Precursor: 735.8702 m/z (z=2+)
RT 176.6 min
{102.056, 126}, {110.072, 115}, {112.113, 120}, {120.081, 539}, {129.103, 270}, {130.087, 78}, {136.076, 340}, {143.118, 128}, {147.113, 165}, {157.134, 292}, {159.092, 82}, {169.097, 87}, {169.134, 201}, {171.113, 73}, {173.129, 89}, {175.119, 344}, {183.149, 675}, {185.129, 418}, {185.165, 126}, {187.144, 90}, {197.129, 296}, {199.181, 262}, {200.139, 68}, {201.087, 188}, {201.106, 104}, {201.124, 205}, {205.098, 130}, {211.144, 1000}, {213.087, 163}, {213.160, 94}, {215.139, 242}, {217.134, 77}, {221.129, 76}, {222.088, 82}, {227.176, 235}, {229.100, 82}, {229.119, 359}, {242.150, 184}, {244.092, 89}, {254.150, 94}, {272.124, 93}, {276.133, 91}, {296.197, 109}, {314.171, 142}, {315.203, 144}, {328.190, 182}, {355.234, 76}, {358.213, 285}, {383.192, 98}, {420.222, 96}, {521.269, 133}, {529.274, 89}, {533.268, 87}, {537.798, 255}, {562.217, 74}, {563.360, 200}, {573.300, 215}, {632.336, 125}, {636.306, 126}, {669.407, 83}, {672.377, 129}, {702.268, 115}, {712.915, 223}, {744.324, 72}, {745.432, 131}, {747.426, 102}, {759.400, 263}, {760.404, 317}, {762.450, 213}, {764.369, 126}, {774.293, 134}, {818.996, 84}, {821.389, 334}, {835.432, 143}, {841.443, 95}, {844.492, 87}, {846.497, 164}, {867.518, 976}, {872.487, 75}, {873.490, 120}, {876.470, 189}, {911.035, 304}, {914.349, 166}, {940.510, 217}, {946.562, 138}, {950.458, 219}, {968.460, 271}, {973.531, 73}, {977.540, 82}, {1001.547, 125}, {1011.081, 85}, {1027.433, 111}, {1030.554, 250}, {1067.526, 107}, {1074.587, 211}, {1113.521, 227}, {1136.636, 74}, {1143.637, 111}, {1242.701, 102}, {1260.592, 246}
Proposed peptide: (+26)-LAFYDYVGNSPAK 85%; other 15%
Explained intensity: 28%
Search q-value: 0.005
Order not shown by the fragments: L1-A2, Y6-V7, G8-S10, P11-A12
Identified fragments: 112.113 is a1, 120.081 is F immonium, 129.103 is y1-H2O, 130.087 is y1-NH3, 136.076 is Y immonium, 147.113 is y1, 183.149 is a2, 200.139 is y2-H2O, 201.124 is y2-NH3, 211.144 is b2, 315.203 is y3, 358.213 is b3, 573.300 is y6, 636.306 is b5, 835.432 is y8, 950.458 is y9, 1113.521 is y10, 1260.592 is y11

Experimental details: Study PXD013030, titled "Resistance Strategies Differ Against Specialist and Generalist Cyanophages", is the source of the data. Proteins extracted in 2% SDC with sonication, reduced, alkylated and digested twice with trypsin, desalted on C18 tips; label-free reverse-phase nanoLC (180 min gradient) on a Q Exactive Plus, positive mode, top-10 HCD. The proteins underwent trypsin digestion. MS/MS fragmentation: HCD.